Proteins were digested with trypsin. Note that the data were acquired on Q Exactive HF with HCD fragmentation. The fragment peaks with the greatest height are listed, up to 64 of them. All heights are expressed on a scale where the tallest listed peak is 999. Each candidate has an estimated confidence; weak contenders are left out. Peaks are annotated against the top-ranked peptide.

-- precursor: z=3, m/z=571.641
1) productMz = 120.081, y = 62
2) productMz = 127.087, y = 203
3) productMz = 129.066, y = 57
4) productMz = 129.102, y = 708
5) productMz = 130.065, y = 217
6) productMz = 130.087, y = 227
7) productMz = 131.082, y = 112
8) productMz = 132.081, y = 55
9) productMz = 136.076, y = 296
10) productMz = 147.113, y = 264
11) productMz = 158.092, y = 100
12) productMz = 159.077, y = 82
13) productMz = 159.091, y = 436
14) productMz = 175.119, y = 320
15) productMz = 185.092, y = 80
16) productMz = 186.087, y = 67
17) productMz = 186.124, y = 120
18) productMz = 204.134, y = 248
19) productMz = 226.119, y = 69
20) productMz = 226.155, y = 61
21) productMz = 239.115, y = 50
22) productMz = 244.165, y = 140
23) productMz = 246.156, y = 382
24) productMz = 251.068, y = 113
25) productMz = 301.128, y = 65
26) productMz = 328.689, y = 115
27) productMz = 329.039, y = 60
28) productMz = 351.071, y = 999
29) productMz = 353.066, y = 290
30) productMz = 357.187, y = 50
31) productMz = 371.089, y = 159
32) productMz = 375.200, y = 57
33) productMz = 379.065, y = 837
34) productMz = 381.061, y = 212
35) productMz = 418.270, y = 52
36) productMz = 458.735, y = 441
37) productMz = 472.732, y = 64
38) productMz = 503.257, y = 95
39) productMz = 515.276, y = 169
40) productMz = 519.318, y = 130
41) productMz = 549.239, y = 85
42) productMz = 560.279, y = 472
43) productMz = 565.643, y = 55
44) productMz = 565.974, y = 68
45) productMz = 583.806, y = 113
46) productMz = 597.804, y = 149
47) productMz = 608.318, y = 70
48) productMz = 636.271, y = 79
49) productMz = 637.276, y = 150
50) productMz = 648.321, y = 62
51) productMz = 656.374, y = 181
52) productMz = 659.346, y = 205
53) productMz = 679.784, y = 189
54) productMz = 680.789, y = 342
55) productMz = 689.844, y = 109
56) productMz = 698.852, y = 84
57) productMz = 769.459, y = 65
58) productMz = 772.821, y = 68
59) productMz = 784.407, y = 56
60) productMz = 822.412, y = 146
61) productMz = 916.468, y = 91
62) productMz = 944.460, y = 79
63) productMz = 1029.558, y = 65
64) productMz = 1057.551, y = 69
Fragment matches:
mz,ion
147.113,y1+
204.134,y2+
418.270,y4+
519.318,y5+
656.374,y6+
328.689,y6++
769.459,y7+
549.239,b4+
944.460,b8+
472.732,b8++
1057.551,b9+
597.804,b10++
648.321,b11++
698.852,b12++
129.102,y1-H2O+
130.087,y1-NH3+
186.124,y2-H2O+
689.844,b12-H2O++
916.468,a8+
565.643,precursor-H2O+++
565.974,precursor-NH3+++
136.076,imm(Y)
First choice: YRNDKN(-17.03)GIIHTTIGK 0.65